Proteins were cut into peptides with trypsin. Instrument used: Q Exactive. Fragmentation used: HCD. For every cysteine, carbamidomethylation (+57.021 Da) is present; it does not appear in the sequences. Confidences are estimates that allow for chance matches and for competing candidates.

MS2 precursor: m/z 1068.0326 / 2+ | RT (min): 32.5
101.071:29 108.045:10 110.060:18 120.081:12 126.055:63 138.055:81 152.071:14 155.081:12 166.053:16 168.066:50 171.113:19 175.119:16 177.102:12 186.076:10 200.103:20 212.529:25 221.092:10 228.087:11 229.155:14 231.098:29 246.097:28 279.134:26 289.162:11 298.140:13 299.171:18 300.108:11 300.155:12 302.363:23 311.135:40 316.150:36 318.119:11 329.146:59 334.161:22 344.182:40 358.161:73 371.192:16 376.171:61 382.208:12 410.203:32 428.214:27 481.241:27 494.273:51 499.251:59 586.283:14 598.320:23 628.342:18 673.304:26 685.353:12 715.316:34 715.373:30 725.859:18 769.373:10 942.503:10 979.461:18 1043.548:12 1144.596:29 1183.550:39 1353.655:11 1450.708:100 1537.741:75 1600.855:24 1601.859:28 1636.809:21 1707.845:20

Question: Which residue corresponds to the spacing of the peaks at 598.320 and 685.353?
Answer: Spacing 87.033 -> serine (S), residue mass 87.032.

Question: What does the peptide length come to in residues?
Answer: Residue count: 21.

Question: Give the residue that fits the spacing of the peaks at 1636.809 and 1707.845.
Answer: Gap of 71.036 observed, consistent with residue mass 71.037 for alanine (A).

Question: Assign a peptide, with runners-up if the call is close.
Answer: EAQVAVSPGIGFGQQGDGYVR, probability 0.99

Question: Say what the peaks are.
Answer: 101.071 immonium Q | 120.081 immonium F | 175.119 y1 | 299.171 int AQV | 311.135 b3-H2O | 329.146 b3 | 410.203 b4-H2O | 428.214 b4 | 481.241 b5-H2O | 494.273 y4 | 499.251 b5 | 598.320 b6 | 685.353 b7 | 725.859 y14²⁺ | 769.373 y15²⁺ | 979.461 y9 | 1183.550 y11 | 1353.655 y13 | 1450.708 y14 | 1537.741 y15 | 1636.809 y16 | 1707.845 y17

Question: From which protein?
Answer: Aminotransferase (JBK99_05850, A0A378KEY9), residues 347 to 367; number of other genes with the same peptide: 3.

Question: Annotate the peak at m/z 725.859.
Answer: For m/z 725.859, the assignment is y14²⁺: the last 14 residues (PGIGFGQQGDGYVR), charge 2+.

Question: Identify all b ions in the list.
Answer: b3, b4, b5, b6 and b7.